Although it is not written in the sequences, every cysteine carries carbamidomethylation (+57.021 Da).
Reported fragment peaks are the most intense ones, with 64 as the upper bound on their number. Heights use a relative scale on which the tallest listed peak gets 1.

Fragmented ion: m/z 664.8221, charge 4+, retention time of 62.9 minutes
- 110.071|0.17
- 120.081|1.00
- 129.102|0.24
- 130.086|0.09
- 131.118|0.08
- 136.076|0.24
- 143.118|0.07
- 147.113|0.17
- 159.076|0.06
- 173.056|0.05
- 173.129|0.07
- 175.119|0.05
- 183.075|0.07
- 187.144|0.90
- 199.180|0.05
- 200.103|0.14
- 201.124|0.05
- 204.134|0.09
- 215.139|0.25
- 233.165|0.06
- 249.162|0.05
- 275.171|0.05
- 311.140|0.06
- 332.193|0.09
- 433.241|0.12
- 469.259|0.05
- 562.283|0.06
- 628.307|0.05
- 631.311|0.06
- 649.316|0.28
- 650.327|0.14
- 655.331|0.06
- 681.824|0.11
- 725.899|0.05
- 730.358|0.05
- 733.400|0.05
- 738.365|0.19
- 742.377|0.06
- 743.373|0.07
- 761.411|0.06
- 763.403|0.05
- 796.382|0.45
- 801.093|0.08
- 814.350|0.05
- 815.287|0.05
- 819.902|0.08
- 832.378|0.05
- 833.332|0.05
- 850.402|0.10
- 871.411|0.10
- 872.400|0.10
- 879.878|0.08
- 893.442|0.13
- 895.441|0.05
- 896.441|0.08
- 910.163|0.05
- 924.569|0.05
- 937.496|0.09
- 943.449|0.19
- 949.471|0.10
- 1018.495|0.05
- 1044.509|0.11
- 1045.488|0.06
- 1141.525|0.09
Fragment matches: y1 +K = 147.113; y7 = 850.402; y8 +V = 949.471; y11^2+ +FEH = 681.824; y12^2+ +L = 738.365; y13^2+ +Y = 819.902; y14^2+ +F = 893.442; b9 = 871.411; b10 +F = 1018.495; y1-18 = 129.102; y1-17 = 130.086; b19-17^2+ = 1045.488; H immonium = 110.071; F immonium = 120.081; Y immonium = 136.076
Best hit: LPSTGEGTQFYLFEHVDNAQQFK, probable
Chemical formula: C121H174N30O38
Theoretical neutral mass: 2655.2605 Da
Mass error: -0.5 ppm
Share of listed intensity explained: 36%
Bonds covered: 7 of 22
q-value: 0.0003
Protein: Heme oxygenase 2 (Hmox2, O70252)
Protein positions: 176-198
Precursor neutral mass: 2655.259 Da

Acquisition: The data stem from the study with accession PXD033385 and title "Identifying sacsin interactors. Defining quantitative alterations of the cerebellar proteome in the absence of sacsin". Organisms in this study: Homo sapiens and Mus musculus. Recorded for this sample: strain: C57BL/6; material: cerebellum; genotype: wild type; extract: whole tissue lysate (8 M urea); method: Orbitrap Exploris 480. Cleavage enzyme: trypsin. The technique used to fragment the peptides was HCD.